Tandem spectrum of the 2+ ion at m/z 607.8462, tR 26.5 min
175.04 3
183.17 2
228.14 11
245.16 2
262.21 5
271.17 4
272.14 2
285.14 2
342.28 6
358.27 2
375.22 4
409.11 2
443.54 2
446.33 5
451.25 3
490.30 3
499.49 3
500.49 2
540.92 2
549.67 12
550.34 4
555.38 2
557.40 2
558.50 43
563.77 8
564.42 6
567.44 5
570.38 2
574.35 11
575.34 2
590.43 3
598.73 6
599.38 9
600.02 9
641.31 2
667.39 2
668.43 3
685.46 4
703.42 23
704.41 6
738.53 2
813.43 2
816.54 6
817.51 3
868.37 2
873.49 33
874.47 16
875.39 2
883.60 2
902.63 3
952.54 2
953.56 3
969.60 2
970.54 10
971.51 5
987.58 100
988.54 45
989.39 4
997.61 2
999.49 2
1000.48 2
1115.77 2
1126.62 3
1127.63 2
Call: VKNGLEQAISR
Match probability: 99%
Modified residues: none
Formula: C51H91N17O17
Share of listed intensity explained: 73%
Bond coverage: 10 of 10
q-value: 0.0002
Order not fixed by the main ion series: none
Assignments:
175.04 3 y1
183.17 2 ?
228.14 11 b2
245.16 2 y2-NH3
262.21 5 y2
271.17 4 ?
272.14 2 ?
285.14 2 ?
342.28 6 b3
358.27 2 y3-NH3
375.22 4 y3
409.11 2 ?
443.54 2 ?
446.33 5 y4
451.25 3 ?
490.30 3 ?
499.49 3 ?
500.49 2 ?
540.92 2 ?
549.67 12 ?
550.34 4 ?
555.38 2 ?
557.40 2 y5-NH3
558.50 43 y10(2+)
563.77 8 ?
564.42 6 ?
567.44 5 ?
570.38 2 ?
574.35 11 y5
575.34 2 y5 M+1
590.43 3 ?
598.73 6 ?
599.38 9 ?
600.02 9 ?
641.31 2 b6
667.39 2 ?
668.43 3 ?
685.46 4 y6-H2O
703.42 23 y6
704.41 6 y6 M+1
738.53 2 ?
813.43 2 ?
816.54 6 y7
817.51 3 y7 M+1
868.37 2 ?
873.49 33 y8
874.47 16 y8 M+1
875.39 2 ?
883.60 2 ?
902.63 3 ?
952.54 2 ?
953.56 3 b9
969.60 2 y9-H2O
970.54 10 y9-NH3
971.51 5 y9-NH3 M+1
987.58 100 y9
988.54 45 y9 M+1
989.39 4 ?
997.61 2 ?
999.49 2 ?
1000.48 2 ?
1115.77 2 y10
1126.62 3 ?
1127.63 2 ?

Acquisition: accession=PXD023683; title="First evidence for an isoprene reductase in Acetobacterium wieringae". Conditions of this sample: organism: enrichment culture (Acetobacterium wieringae and Comamonas sp.); material: cells; medium: H2/bicarbonate minimal medium; treatment: no isoprene; time: 10 days. Digestion: trypsin. Note that the data were acquired on Orbitrap Fusion Lumos with HCD fragmentation. Fragment m/z values are accurate only to about 0.5.